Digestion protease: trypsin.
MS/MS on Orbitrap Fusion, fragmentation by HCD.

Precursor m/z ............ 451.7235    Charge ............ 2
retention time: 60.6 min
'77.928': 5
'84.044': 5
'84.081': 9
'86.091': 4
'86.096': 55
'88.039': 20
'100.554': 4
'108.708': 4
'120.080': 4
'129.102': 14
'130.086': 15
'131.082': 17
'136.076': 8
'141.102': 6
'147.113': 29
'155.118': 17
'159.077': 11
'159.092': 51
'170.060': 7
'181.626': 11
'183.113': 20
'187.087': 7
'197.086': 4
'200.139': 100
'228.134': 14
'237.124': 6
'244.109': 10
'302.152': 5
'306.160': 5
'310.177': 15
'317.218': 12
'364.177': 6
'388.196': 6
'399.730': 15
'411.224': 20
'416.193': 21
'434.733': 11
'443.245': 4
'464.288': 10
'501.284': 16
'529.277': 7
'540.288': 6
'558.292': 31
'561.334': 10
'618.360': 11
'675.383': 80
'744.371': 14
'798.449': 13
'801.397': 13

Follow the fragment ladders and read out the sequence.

From precursor m/z 451.7235 and charge 2+, the neutral mass comes to 901.432 Da.

y ladder as read from the C-terminus, with water plus a proton (19.018) as the base:
y1 147.113: +128.095 = K
y2 310.177: +163.064 = Y
y3 411.224: +101.047 = T
y4 558.292: +147.068 = F
y5 744.371: +186.079 = W
y6 801.397: +57.026 = G
Step from the last y ion to MH+: 101.04 = T

So the match is TGWFTYK, and its mass works out to 901.433 Da.

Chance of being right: 99%
Peak annotations: y1 147.113, y2 310.177, y3 411.224, y4 558.292, y5 744.371, y6 801.397, b2 159.077, y1-H2O 129.102, y1-NH3 130.086, y5-NH3^2 364.177, a2 131.082, immonium K-NH3 84.081, immonium F 120.080, immonium Y 136.076, immonium W 159.092